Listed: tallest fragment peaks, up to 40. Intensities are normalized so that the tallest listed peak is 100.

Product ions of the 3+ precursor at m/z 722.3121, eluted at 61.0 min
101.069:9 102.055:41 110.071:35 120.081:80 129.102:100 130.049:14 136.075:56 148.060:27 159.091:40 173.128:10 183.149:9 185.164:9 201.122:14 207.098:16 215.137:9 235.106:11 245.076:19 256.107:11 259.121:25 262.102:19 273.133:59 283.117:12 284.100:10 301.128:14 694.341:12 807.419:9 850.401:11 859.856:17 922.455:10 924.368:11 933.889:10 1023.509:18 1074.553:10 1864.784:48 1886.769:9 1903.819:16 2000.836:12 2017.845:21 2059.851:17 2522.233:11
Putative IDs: {"NWDDMEKIWHHTFYNE": "60%"}
Peak assignments: 102.055 -> imm E, 110.071 -> imm H, 120.081 -> imm F, 130.049 -> y1-H2O, 136.075 -> imm Y, 148.060 -> y1, 159.091 -> imm W, 245.076 -> y2-NH3, 262.102 -> y2, 273.133 -> a2, 283.117 -> b2-H2O, 284.100 -> b2-NH3, 301.128 -> b2, 1864.784 -> y14, 1886.769 -> b14-NH3, 1903.819 -> b14, 2000.836 -> b15-NH3, 2017.845 -> b15

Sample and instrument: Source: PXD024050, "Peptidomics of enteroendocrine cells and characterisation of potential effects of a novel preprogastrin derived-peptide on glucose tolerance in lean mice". Sampled organism(s): Mus musculus. Digestion: none; peptides measured without protease treatment. Measurements were performed with Q Exactive as the instrument.